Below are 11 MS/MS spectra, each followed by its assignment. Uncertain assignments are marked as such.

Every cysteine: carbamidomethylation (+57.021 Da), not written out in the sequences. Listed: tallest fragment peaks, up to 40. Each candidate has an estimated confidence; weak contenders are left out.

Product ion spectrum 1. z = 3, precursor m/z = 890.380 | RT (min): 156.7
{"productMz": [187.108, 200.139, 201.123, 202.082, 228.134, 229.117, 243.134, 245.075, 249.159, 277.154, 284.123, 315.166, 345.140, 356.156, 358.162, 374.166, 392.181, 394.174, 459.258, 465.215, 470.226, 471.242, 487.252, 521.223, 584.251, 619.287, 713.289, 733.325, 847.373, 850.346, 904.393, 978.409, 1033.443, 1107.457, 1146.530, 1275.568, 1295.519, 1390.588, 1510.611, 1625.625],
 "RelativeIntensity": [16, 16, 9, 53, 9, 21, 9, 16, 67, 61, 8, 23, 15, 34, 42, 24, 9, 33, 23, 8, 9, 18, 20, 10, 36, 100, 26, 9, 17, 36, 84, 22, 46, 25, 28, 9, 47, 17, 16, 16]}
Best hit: TASNIIDVSAADSQGMEQHEYMDR picked at isotope +1 (prob. 0.85)
Peak assignments:
mz,ion
584.251,y4+
713.289,y5+
850.346,y6+
978.409,y7+
1107.457,y8+
1295.519,y10+
1510.611,y12+
1625.625,y13+
374.166,b4+
487.252,b5+
1275.568,y23-NH3++
356.156,b4-H2O+
470.226,b5-NH3+
459.258,a5+
315.166,int. SNI
345.140,int. SAAD

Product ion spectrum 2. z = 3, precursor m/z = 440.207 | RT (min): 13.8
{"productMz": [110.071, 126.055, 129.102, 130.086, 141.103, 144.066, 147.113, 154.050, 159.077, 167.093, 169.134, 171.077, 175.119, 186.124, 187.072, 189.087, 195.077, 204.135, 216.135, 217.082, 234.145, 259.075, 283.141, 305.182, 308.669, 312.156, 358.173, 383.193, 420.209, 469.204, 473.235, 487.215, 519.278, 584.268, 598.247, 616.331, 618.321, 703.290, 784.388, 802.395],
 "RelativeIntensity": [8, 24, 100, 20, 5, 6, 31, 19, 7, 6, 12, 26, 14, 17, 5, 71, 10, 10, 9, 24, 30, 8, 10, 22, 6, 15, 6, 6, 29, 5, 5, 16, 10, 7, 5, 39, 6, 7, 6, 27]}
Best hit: SEN[+0.9840]GKGEPVDASK (prob. 0.99)
Peak assignments:
mz,ion
147.113,y1+
234.145,y2+
305.182,y3+
420.209,y4+
519.278,y5+
616.331,y6+
308.669,y6++
802.395,y8+
217.082,b2+
703.290,b7+
129.102,y1-H2O+
130.086,y1-NH3+
216.135,y2-H2O+
784.388,y8-H2O+
189.087,a2+
159.077,int. AS
186.124,int. GK
187.072,int. GE
312.156,int. PVD
358.173,int. N[+0.9840]GKG
383.193,int. GEPV

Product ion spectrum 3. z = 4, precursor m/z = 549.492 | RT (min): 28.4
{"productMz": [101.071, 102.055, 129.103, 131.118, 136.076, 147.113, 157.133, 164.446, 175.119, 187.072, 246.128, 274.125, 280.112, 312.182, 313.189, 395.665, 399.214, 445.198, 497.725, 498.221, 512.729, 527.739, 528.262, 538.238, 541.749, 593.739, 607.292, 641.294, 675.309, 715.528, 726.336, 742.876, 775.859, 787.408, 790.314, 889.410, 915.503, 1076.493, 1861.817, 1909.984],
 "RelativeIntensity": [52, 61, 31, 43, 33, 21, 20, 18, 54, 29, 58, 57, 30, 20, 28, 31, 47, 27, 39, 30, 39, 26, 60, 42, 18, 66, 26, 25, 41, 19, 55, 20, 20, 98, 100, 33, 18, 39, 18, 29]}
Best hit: LCFKENAEQGEVDM[+15.9949]ESHR (prob. 0.90)
Peak assignments:
mz,ion
175.119,y1+
312.182,y2+
399.214,y3+
528.262,y4+
790.314,y6+
395.665,y6++
889.410,y7+
445.198,y7++
538.238,y9++
641.294,y16+++
274.125,b2+
593.739,y10-NH3++
246.128,a2+
101.071,immonium Q
102.055,immonium E

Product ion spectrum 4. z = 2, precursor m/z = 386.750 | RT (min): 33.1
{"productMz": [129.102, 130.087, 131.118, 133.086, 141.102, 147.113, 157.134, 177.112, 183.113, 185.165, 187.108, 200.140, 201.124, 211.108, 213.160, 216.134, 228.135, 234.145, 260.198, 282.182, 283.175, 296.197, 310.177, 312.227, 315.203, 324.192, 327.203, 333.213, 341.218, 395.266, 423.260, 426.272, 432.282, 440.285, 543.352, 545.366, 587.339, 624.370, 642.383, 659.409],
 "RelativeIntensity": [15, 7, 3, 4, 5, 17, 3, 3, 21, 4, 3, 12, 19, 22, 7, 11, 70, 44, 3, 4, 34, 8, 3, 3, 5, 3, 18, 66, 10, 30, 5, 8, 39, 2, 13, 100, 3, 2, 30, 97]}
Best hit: INLVVSK (prob. 0.99)
Peak assignments:
mz,ion
147.113,y1+
234.145,y2+
333.213,y3+
432.282,y4+
545.366,y5+
659.409,y6+
228.135,b2+
341.218,b3+
440.285,b4+
129.102,y1-H2O+
130.087,y1-NH3+
216.134,y2-H2O+
315.203,y3-H2O+
642.383,y6-NH3+
211.108,b2-NH3+
324.192,b3-NH3+
423.260,b4-NH3+
200.140,a2+
185.165,int. LV-CO
187.108,int. VS
213.160,int. LV
312.227,int. LVV
327.203,int. NLV
426.272,int. NLVV

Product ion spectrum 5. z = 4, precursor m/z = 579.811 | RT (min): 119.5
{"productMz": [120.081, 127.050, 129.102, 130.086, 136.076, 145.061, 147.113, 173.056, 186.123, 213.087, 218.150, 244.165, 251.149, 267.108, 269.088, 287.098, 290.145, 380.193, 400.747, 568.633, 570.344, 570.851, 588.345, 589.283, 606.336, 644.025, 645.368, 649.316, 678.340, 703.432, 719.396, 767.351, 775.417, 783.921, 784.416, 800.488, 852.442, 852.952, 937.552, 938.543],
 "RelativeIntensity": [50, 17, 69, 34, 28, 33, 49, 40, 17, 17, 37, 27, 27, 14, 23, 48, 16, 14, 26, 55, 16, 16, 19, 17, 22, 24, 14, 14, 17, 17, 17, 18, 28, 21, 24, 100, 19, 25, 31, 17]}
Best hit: DGNVLLHEMQIQHPTASLIAK picked at isotope +1 (prob. 0.90)
Peak assignments:
mz,ion
147.113,y1+
218.150,y2+
703.432,y7+
800.488,y8+
400.747,y8++
937.552,y9+
719.396,y13++
783.921,y14++
852.442,y15++
568.633,y15+++
606.336,y16+++
644.025,y17+++
173.056,b2+
287.098,b3+
129.102,y1-H2O+
130.086,y1-NH3+
645.368,y12-NH3++
269.088,b3-H2O+
145.061,a2+
251.149,int. LH
267.108,int. HE
380.193,int. LHE
784.416,y14++ M+1

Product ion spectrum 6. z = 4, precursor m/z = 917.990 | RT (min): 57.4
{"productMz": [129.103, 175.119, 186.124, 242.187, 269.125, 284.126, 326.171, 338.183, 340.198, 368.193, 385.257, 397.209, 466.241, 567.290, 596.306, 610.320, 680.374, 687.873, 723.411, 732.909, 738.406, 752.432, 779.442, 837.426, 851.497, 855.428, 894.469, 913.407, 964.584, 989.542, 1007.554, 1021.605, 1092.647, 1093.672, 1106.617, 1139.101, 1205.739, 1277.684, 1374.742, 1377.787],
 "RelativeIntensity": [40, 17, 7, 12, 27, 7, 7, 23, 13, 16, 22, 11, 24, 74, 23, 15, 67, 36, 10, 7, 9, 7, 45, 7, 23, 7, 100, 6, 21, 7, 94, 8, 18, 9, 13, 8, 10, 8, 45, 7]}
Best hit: LKPADINVIGALGDSLTAGNGAGSTPGNVLDVLTQYR picked at isotope +1 (prob. 0.70); alternatively LKPADINVIGALGDSLTAGN[+0.9840]GAGSTPGNVLDVLTQYR (prob. 0.20)
The 1 Da shift has two readings: isotope or deamidation.
Peak assignments (first sequence):
mz,ion
175.119,y1+
338.183,y2+
466.241,y3+
567.290,y4+
680.374,y5+
779.442,y6+
894.469,y7+
1007.554,y8+
1106.617,y9+
1277.684,y11+
1374.742,y12+
687.873,y12++
242.187,b2+
752.432,b7+
851.497,b8+
964.584,b9+
1021.605,b10+
1092.647,b11+
1377.787,b14+
732.909,b15++
989.542,b21++
837.426,y16-NH3++
1139.101,b25-NH3++
269.125,int. PGN
284.126,int. PAD
368.193,int. PGNV
397.209,int. PADI
596.306,int. PGNVLD
610.320,int. PADINV

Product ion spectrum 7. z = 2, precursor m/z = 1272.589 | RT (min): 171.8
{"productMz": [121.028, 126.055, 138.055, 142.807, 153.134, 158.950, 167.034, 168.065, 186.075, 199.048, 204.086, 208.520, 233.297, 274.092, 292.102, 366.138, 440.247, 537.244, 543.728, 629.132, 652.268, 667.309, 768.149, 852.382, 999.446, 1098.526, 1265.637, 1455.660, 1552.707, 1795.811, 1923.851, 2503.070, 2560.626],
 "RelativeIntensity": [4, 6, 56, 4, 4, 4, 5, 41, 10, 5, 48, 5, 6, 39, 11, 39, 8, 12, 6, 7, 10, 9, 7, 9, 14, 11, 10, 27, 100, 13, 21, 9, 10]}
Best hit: YSITGVGADQPPMEVFSIDSMSGR (prob. 0.90)
Peak assignments:
mz,ion
537.244,y5+
652.268,y6+
852.382,y8+
999.446,y9+
1098.526,y10+
1455.660,y13+
1552.707,y14+
1795.811,y16+
1923.851,y18+

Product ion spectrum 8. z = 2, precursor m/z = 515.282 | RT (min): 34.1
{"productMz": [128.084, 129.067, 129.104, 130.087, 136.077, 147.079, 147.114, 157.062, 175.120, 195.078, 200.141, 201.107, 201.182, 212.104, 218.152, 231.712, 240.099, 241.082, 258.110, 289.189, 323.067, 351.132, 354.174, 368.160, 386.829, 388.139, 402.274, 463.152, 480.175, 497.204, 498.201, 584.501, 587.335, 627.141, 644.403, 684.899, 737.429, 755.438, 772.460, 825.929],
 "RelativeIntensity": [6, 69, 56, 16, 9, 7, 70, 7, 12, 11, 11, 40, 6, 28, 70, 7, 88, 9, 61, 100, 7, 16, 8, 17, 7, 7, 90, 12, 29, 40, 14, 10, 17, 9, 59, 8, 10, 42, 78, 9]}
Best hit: Q[+0.9840]QQEILAAK (prob. 0.80); alternatively QQ[+0.9840]QEILAAK (prob. 0.20)
The fragments leave the site open.
Peak assignments (first sequence):
mz,ion
147.114,y1+
218.152,y2+
289.189,y3+
402.274,y4+
644.403,y6+
772.460,y7+
258.110,b2+
129.104,y1-H2O+
130.087,y1-NH3+
200.141,y2-H2O+
755.438,y7-NH3+
240.099,b2-H2O+
241.082,b2-NH3+
368.160,b3-H2O+
497.204,b4-H2O+

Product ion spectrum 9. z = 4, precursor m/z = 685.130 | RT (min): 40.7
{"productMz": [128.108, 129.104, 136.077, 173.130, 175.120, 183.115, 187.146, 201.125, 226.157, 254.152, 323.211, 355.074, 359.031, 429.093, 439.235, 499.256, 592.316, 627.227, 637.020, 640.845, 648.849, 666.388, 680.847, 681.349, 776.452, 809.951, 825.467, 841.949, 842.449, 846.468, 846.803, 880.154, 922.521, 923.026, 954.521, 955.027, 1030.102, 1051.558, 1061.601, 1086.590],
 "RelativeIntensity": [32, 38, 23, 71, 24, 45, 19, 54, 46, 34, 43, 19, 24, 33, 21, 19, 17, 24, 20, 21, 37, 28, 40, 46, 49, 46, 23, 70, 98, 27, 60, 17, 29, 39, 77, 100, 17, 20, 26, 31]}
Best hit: VTASSGITIPKPPKPPDKPLM[+15.9949]PYMR (prob. 0.60); alternatively VTASSGITIPKPPKPPDKPLMPYM[+15.9949]R (prob. 0.30)
The fragments leave the site open.
Peak assignments (first sequence):
mz,ion
175.120,y1+
1051.558,y8+
680.847,y11++
841.949,y14++
954.521,y16++
1061.601,y18++
846.468,y23+++
880.154,y24+++
201.125,b2+
648.849,y11-CH4SO++
809.951,y14-CH4SO++
922.521,y16-CH4SO++
183.115,b2-H2O+
254.152,b3-H2O+
173.130,a2+
323.211,int. PKP
136.077,immonium Y
681.349,y11++ M+1
842.449,y14++ M+1
846.803,y23+++ M+1
923.026,y16-CH4SO++ M+1
955.027,y16++ M+1

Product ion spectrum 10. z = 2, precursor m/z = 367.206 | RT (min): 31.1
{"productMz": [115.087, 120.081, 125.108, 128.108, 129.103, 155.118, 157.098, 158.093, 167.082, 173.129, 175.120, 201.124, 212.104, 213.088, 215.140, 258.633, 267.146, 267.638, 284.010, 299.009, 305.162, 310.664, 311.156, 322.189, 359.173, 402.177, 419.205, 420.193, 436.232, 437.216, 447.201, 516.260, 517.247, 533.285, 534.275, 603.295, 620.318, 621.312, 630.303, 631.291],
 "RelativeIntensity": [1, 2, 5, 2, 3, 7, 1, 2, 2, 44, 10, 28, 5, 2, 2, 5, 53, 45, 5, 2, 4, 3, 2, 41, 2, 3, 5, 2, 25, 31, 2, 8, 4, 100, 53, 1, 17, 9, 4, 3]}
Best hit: LSPNFR (prob. 0.99)
Peak assignments:
mz,ion
175.120,y1+
322.189,y2+
436.232,y3+
533.285,y4+
267.146,y4++
620.318,y5+
310.664,y5++
201.124,b2+
158.093,y1-NH3+
305.162,y2-NH3+
419.205,y3-NH3+
516.260,y4-NH3+
258.633,y4-NH3++
603.295,y5-NH3+
173.129,a2+
212.104,int. PN
359.173,int. PNF
120.081,immonium F

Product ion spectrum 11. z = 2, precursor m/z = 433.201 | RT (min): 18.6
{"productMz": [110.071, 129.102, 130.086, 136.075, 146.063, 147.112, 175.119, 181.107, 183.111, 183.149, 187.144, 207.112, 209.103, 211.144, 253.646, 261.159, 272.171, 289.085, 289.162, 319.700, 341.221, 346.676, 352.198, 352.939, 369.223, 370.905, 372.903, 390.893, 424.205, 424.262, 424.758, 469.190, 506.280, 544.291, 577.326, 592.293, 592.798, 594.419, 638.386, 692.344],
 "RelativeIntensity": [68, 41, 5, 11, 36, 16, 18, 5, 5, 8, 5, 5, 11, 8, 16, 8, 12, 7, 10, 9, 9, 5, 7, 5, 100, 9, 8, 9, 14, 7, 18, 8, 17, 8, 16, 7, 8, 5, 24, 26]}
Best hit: [+42.0106]-MDAHPPR (prob. 0.99)
Peak assignments:
mz,ion
175.119,y1+
272.171,y2+
369.223,y3+
506.280,y4+
253.646,y4++
577.326,y5+
289.162,y5++
692.344,y6+
346.676,y6++
289.085,b2+
352.198,y3-NH3+
146.063,a1+
424.205,prec-H2O++
181.107,int. AH-CO
209.103,int. AH
110.071,immonium H

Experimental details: This sample is of Homo sapiens origin. The protein sample was treated with trypsin for digestion. MS2 fragmentation method: HCD.